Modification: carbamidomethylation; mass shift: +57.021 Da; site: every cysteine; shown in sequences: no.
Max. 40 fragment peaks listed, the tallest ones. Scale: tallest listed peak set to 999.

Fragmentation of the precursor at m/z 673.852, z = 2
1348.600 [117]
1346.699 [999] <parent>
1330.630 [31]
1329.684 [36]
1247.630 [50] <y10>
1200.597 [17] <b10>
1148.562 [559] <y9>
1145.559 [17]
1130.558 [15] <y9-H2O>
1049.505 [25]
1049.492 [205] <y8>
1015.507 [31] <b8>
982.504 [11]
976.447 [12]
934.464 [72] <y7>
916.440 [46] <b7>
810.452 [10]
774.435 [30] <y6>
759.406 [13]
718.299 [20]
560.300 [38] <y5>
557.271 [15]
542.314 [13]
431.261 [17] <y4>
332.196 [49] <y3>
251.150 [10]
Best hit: VVVDCK[hydroxyisobutyryl]EVGQK
Confidence: very likely
Close rivals: none close
Modifications: hydroxyisobutyrylation on K6; Elemental formula: C57H99N15O20S; Share of listed intensity explained: 87%; Source protein: Collagen alpha-1(XIV) chain (Col14a1, Q80X19); Position in protein: 1372-1382; Measured neutral mass: 1345.689 Da

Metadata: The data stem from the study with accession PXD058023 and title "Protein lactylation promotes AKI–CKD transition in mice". Sample source (organism): Mus musculus. The sample: material: kidney. The peptides result from digestion with trypsin. The mass spectrometer was timsTOF Pro. Fragment peaks have been charge-reduced to 1+ wherever their charge could be determined.